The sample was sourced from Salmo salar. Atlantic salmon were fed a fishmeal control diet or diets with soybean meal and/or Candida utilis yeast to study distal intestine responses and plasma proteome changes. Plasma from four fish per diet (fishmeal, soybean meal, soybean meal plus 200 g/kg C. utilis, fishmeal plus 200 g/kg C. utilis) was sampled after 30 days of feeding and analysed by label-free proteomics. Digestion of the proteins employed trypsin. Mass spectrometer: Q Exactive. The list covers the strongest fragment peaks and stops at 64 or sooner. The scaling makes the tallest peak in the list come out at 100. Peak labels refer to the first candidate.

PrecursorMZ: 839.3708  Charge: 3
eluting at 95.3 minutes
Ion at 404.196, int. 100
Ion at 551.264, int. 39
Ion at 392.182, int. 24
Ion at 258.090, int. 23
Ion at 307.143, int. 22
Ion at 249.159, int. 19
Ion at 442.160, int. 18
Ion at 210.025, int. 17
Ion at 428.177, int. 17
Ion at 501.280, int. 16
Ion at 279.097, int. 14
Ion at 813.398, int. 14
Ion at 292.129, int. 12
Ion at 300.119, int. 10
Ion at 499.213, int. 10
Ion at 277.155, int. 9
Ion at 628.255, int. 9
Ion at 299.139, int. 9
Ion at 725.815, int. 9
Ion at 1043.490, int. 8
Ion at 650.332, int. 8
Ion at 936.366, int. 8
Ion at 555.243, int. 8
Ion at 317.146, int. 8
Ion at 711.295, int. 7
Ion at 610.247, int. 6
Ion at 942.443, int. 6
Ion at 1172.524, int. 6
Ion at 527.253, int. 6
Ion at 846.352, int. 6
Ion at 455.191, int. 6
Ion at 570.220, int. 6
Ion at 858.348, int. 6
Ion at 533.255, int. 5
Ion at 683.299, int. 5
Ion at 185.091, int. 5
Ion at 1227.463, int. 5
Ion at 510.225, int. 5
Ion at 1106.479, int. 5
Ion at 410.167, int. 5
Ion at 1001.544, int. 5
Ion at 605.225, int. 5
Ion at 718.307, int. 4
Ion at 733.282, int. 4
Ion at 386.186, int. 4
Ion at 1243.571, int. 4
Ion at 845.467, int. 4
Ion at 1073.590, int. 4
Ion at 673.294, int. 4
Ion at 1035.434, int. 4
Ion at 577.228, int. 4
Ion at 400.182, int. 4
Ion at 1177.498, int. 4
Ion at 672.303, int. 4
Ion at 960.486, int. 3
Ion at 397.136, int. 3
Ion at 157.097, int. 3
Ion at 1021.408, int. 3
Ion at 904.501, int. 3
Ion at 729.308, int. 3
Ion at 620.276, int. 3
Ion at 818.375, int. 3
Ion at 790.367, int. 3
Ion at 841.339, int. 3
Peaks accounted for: 157.097: int PS-CO; 185.091: int PS; 249.159: a2; 258.090: int PC(+57.02); 277.155: b2; 279.097: int YD; 292.129: int YQ; 300.119: int PSD; 307.143: y2; 386.186: y3-H2O; 392.182: b3; 404.196: y3; 428.177: int QPSD; 442.160: int YDY; 455.191: int YYQ; 499.213: int PSDQA; 527.253: a4; 533.255: y4-H2O; 551.264: y4; 555.243: b4; 570.220: int DYYQ; 605.225: int YDYY; 628.255: int PSDQAE; 650.332: y5; 718.307: b5; 813.398: y6; 942.443: y7; 1043.490: y8; 1172.524: y9; 1243.571: y10
Likeliest peptide: IYDYYQPSDQAETEYVFPC(+57.02)K (confidence 0.99)
PTMs: carbamidomethylation on C19
Calculated monoisotopic mass: 2515.0890 Da